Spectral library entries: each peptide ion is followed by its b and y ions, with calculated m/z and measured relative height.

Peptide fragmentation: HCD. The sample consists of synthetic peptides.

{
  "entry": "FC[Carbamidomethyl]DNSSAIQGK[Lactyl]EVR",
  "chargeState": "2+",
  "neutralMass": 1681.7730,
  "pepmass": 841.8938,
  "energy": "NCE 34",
  "mz": [175.119, 274.187, 403.230, 603.346, 660.367, 788.426, 901.510, 972.547, 1059.579, 1146.611, 1260.654, 1375.681],
  "intensity": [0.30, 0.28, 0.18, 0.09, 0.91, 1.00, 0.79, 0.75, 0.92, 0.60, 0.42, 0.87],
  "label": ["y1", "y2", "y3", "y4", "y5", "y6", "y7", "y8", "y9", "y10", "y11", "y12"]
}

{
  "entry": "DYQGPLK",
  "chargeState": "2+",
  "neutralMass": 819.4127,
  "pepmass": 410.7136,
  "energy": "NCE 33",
  "mz": [147.113, 260.197, 279.098, 357.250, 407.156, 414.271, 464.178, 542.330, 705.393],
  "intensity": [0.66, 0.14, 0.13, 0.37, 0.02, 1.00, 0.02, 0.30, 0.04],
  "label": ["y1", "y2", "b2", "y3", "b3", "y4", "b4", "y5", "y6"]
}

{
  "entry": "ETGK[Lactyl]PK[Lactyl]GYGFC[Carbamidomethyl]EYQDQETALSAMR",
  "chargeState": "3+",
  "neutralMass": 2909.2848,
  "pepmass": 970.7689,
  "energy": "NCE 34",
  "mz": [175.119, 377.197, 464.229, 488.235, 577.313, 648.350, 749.397, 878.440, 1006.499, 1121.526, 1249.584, 1412.647],
  "intensity": [0.85, 0.15, 0.73, 0.14, 0.55, 0.36, 1.00, 0.45, 0.46, 0.97, 0.55, 0.47],
  "label": ["y1", "y3", "y4", "b4", "y5", "y6", "y7", "y8", "y9", "y10", "y11", "y12"]
}

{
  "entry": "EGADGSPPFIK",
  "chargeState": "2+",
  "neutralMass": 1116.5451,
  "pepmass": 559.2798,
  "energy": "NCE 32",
  "mz": [147.113, 187.071, 258.108, 260.197, 301.189, 344.705, 373.135, 407.265, 430.157, 504.318, 517.189, 601.371, 614.242, 711.294, 745.424, 858.363, 860.451, 931.488, 988.510],
  "intensity": [0.26, 0.27, 0.03, 0.12, 0.06, 0.01, 0.02, 0.05, 0.01, 0.16, 0.01, 1.00, 0.01, 0.01, 0.27, 0.01, 0.19, 0.03, 0.03],
  "label": ["y1", "b2", "b3", "y2", "y5²⁺", "y6²⁺", "b4", "y3", "b5", "y4", "b6", "y5", "b7", "b8", "y7", "b9", "y8", "y9", "y10"]
}

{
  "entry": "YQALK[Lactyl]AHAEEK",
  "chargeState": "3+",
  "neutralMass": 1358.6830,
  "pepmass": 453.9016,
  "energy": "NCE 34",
  "mz": [147.113, 276.155, 292.129, 307.151, 342.669, 363.166, 405.198, 442.727, 442.735, 476.235, 499.269, 534.788, 613.294, 676.366, 684.331, 884.447, 884.462, 997.531, 1068.568],
  "intensity": [0.43, 0.34, 0.31, 0.05, 0.04, 0.06, 0.12, 0.41, 0.41, 0.44, 0.22, 0.15, 0.57, 0.06, 1.00, 0.68, 0.68, 0.10, 0.03],
  "label": ["y1", "y2", "b2", "y5²⁺", "y6²⁺", "b3", "y3", "y7²⁺", "b7²⁺", "y4", "y8²⁺", "y9²⁺", "y5", "b5", "y6", "y7", "b7", "y8", "y9"]
}

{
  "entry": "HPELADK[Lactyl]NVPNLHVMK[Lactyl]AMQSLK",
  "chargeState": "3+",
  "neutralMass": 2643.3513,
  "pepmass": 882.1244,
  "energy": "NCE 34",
  "mz": [147.113, 235.119, 260.197, 347.229, 432.217, 475.287, 477.246, 538.772, 548.283, 606.328, 622.828, 663.310, 677.365, 679.370, 700.862, 769.392, 784.918, 818.926, 834.452, 863.426, 877.481, 884.446, 977.469, 984.504, 991.532, 1008.522, 1020.023, 1076.537, 1084.564, 1107.590, 1244.649, 1254.153, 1400.717, 1568.829],
  "intensity": [0.56, 1.00, 0.24, 0.25, 0.07, 0.10, 0.11, 0.15, 0.10, 0.19, 0.15, 0.27, 0.38, 0.10, 0.13, 0.18, 0.56, 0.17, 0.08, 0.18, 0.23, 0.11, 0.45, 0.11, 0.17, 0.74, 0.23, 0.52, 0.11, 0.50, 0.40, 0.09, 0.19, 0.67],
  "label": ["y1", "b2", "y2", "y3", "b7²⁺", "y4", "b4", "b9²⁺", "b5", "y5", "y10²⁺", "b6", "y6", "y11²⁺", "b12²⁺", "b13²⁺", "y13²⁺", "b14²⁺", "y14²⁺", "b7", "y7", "b15²⁺", "b8", "b16²⁺", "y16²⁺", "y8", "b17²⁺", "b9", "y18²⁺", "y9", "y10", "y21²⁺", "b12", "y13"]
}

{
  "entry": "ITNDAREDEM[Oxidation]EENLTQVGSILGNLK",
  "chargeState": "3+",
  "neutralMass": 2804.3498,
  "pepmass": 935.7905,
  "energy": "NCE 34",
  "mz": [147.113, 215.139, 260.197, 329.182, 431.261, 544.345, 596.251, 657.429, 660.772, 671.347, 744.461, 782.315, 801.483, 838.857, 900.551, 915.417, 1028.610, 1044.459, 1129.658, 1191.495, 1320.537, 1356.785, 1449.580, 1563.623, 1676.707],
  "intensity": [0.19, 0.25, 0.14, 0.08, 0.37, 0.37, 0.07, 0.13, 0.07, 0.07, 0.16, 0.10, 1.00, 0.18, 0.44, 0.11, 0.22, 0.24, 0.35, 0.11, 0.10, 0.09, 0.19, 0.11, 0.07],
  "label": ["y1", "b2", "y2", "b3", "y4", "y5", "b10²⁺", "y6", "b11²⁺", "b6", "y7", "b13²⁺", "y8", "b14²⁺", "y9", "b8", "y10", "b9", "y11", "b10", "b11", "y13", "b12", "b13", "b14"]
}

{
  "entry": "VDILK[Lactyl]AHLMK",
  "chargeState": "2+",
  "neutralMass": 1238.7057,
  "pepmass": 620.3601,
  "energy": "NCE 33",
  "mz": [147.113, 215.103, 278.153, 328.187, 391.237, 400.228, 441.271, 456.770, 513.312, 528.296, 570.826, 599.333, 641.387, 712.424, 799.449, 849.483, 912.534, 962.567, 1025.618, 1093.607, 1140.645],
  "intensity": [0.28, 0.44, 0.23, 0.45, 0.23, 0.05, 0.06, 0.22, 0.12, 0.42, 0.11, 0.56, 0.03, 0.04, 1.00, 0.10, 0.95, 0.08, 0.32, 0.04, 0.29],
  "label": ["y1", "b2", "y2", "b3", "y3", "y6²⁺", "b4", "y7²⁺", "y8²⁺", "y4", "y9²⁺", "y5", "b5", "b6", "y6", "b7", "y7", "b8", "y8", "b9", "y9"]
}

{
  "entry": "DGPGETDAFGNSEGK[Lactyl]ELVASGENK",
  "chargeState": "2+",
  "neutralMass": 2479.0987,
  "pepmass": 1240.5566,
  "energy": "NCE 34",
  "mz": [147.113, 261.156, 270.108, 327.130, 390.198, 447.220, 456.173, 534.252, 557.220, 605.289, 672.247, 704.357, 743.284, 817.441, 890.353, 946.484, 947.374, 1203.622, 1332.664, 1419.696, 1533.739, 1590.761, 1737.829, 1808.866],
  "intensity": [0.04, 0.27, 0.07, 0.10, 0.03, 0.28, 0.15, 0.53, 0.07, 1.00, 0.05, 0.39, 0.11, 0.25, 0.11, 0.16, 0.03, 0.21, 0.10, 0.12, 0.08, 0.20, 0.10, 0.03],
  "label": ["y1", "y2", "b3", "b4", "y3", "y4", "b5", "y5", "b6", "y6", "b7", "y7", "b8", "y8", "b9", "y9", "b10", "y11", "y12", "y13", "y14", "y15", "y16", "y17"]
}

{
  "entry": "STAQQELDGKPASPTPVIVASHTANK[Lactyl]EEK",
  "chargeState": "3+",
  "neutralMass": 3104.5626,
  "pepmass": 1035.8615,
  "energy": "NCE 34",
  "mz": [147.113, 276.155, 388.183, 719.357, 790.394, 891.442, 1024.537, 1028.501, 1115.533, 1186.570, 1285.638, 1594.844],
  "intensity": [0.32, 0.36, 0.50, 0.42, 0.64, 1.00, 0.41, 0.66, 0.89, 0.84, 0.77, 0.51],
  "label": ["y1", "y2", "b4", "y5", "y6", "y7", "y19²⁺", "y8", "y9", "y10", "y11", "y14"]
}

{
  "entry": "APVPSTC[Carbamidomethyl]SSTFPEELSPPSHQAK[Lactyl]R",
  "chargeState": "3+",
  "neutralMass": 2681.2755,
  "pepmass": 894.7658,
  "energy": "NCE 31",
  "mz": [169.097, 175.119, 268.166, 356.198, 365.218, 375.235, 399.714, 446.272, 448.241, 496.767, 540.283, 553.298, 574.331, 596.825, 711.390, 774.394, 798.422, 895.474, 898.452, 941.968, 985.484, 992.527, 1079.559, 1192.643, 1306.126, 1321.686, 1450.729, 1547.781, 1694.850],
  "intensity": [0.14, 0.06, 0.04, 0.01, 0.01, 0.01, 0.01, 0.01, 0.03, 0.24, 0.01, 0.01, 0.01, 0.01, 0.01, 0.08, 0.01, 1.00, 0.02, 0.02, 0.01, 0.18, 0.04, 0.01, 0.01, 0.01, 0.01, 0.01, 0.01],
  "label": ["b2", "y1", "b3", "y5²⁺", "b4", "y2", "y6²⁺", "y3", "y7²⁺", "y8²⁺", "y9²⁺", "b6", "y4", "y10²⁺", "y5", "y13²⁺", "y6", "y7", "y15²⁺", "y16²⁺", "y17²⁺", "y8", "y9", "y10", "y23²⁺", "y11", "y12", "y13", "y14"]
}

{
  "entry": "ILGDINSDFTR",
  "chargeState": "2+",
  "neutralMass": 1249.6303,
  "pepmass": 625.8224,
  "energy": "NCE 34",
  "mz": [175.119, 227.175, 276.167, 284.197, 399.224, 423.235, 538.262, 625.294, 739.337, 852.421, 967.448, 1024.469, 1137.553],
  "intensity": [0.15, 0.14, 0.02, 0.02, 0.06, 0.13, 0.04, 0.10, 0.27, 0.24, 0.10, 1.00, 0.18],
  "label": ["y1", "b2", "y2", "b3", "b4", "y3", "y4", "y5", "y6", "y7", "y8", "y9", "y10"]
}

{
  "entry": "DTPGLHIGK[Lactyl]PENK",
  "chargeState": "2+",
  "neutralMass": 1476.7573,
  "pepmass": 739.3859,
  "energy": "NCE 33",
  "mz": [147.113, 217.082, 261.156, 371.156, 390.198, 429.240, 484.240, 487.251, 497.769, 554.311, 582.822, 621.299, 631.349, 681.872, 687.367, 734.383, 744.389, 791.405, 857.473, 991.521, 994.532, 1088.573, 1107.616, 1164.637, 1217.616, 1261.690, 1331.659],
  "intensity": [0.27, 0.15, 0.42, 0.16, 0.02, 0.04, 0.06, 0.82, 0.21, 0.04, 0.04, 0.23, 1.00, 0.14, 0.08, 0.13, 0.59, 0.06, 0.42, 0.24, 0.41, 0.02, 0.04, 0.11, 0.08, 0.16, 0.04],
  "label": ["y1", "b2", "y2", "b4", "y3", "y7²⁺", "b5", "y4", "y8²⁺", "y9²⁺", "y10²⁺", "b6", "y11²⁺", "y12²⁺", "y5", "b7", "y6", "b8", "y7", "b9", "y8", "b10", "y9", "y10", "b11", "y11", "b12"]
}